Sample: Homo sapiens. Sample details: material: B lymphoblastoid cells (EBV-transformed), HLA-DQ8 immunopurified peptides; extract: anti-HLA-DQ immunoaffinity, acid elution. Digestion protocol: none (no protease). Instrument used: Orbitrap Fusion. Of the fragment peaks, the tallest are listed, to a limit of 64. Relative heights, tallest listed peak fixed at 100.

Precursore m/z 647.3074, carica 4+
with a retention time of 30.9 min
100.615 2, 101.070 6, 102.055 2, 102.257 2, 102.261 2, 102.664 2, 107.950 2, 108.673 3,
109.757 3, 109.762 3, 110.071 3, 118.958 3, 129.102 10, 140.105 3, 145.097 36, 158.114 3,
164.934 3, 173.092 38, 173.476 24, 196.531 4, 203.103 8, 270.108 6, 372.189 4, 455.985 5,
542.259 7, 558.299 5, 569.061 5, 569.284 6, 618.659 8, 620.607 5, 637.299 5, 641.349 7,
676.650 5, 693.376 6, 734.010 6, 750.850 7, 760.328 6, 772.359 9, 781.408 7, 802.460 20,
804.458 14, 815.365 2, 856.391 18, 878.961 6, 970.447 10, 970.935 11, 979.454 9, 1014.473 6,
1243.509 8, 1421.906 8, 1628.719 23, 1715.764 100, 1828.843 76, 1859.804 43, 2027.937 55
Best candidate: TAVDTAAQISEQKSNDASEAEHQR
Confidence: 90%
Alternative assignments: -
Modified residues: none | Molecular formula: C103H168N34O44 | Theoretical neutral mass: 2585.1954 Da | Matched intensity: 59% | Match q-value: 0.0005 | Species: Homo sapiens | Observed mass: 2585.200 Da | Residues the ladder does not order: T1-A2, T5-A6, A7-Q8, E11-A17, S18-A20, E21-R24
Fragment assignments:
  1715.764 y15
  1828.843 y16
  2027.937 y18
  173.092 b2
  145.097 a2
  1628.719 y14
  856.391 y7
  970.447 y17-NH3++
  772.359 y21+++
  569.284 y4
  734.010 y20+++
  101.070 imm Q
  1014.473 y18++
  676.650 y18+++
  372.189 internal TAAQ
  110.071 imm H
  102.055 imm E